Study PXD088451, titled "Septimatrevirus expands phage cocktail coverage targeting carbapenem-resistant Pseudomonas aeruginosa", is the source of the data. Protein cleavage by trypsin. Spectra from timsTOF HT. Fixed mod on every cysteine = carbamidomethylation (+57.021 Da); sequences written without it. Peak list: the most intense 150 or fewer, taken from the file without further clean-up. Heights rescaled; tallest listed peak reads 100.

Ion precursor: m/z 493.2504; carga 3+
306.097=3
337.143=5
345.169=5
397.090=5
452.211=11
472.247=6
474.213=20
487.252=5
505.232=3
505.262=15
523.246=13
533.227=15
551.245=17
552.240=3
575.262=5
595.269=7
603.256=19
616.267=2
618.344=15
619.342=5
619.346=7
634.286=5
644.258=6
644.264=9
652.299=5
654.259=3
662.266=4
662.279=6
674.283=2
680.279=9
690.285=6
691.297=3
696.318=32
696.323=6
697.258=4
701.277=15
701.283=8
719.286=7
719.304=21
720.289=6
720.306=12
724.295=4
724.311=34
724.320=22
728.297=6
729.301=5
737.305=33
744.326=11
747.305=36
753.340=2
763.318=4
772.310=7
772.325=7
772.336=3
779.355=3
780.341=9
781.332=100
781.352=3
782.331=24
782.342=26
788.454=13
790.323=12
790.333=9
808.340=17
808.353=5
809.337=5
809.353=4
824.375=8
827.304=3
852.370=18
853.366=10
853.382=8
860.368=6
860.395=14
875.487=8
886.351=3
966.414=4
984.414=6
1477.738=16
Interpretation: RGMEESGLIDKDK
Probability: 99%
Could also be: n/a
Elemental formula: C60H104N18O23S
Calculated monoisotopic mass: 1476.7242 Da
Cleavages seen: 7 of 12
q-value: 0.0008
Protein match: Internal (Core) protein (A0A6M4B765)
Location: 338-350
Measured neutral mass: 1476.729 Da
Order taken from the database: R1-M3, D10-K13
Labelled peaks: b7 = 747.305; b4 = 474.213; b5 = 603.256; precursor = 1477.738; y4 = 505.262; y5 = 618.344; b8 = 860.395; y7 = 788.454; y8 = 875.487; y5 isotope = 619.346; b6 = 690.285; a5 = 575.262; y5 isotope = 619.342; b9++ = 487.252; b3 = 345.169